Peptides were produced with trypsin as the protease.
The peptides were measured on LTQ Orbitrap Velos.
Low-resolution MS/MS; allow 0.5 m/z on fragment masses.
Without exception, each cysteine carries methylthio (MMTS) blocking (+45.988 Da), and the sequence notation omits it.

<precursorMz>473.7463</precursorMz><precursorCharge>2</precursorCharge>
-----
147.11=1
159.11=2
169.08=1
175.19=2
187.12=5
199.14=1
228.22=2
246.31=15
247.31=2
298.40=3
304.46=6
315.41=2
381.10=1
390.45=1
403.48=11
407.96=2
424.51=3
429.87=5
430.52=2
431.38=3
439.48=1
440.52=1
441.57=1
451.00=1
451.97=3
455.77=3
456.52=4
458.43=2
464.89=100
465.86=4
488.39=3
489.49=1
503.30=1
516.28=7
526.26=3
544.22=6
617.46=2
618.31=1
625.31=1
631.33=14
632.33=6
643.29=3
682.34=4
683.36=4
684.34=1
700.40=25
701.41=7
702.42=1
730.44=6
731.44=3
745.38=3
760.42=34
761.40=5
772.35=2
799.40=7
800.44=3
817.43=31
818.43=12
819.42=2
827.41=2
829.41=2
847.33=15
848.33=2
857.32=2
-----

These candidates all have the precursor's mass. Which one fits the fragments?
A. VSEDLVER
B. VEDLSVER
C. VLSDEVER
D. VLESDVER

VSEDLVER, choice A. b and y ions matched to peaks: 14 for A, 8 for B, 8 for C and 8 for D.

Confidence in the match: secure
Ions assigned: 464.89 = precursor-H2O^2, 760.42 = y6, 847.33 = y7, 631.33 = y5, 632.33 = y5 13C, 544.22 = b5, 187.12 = b2, 761.40 = y6 13C, 526.26 = b5-H2O, 643.29 = b6, 159.11 = a2, 848.33 = y7 13C, 829.41 = y7-H2O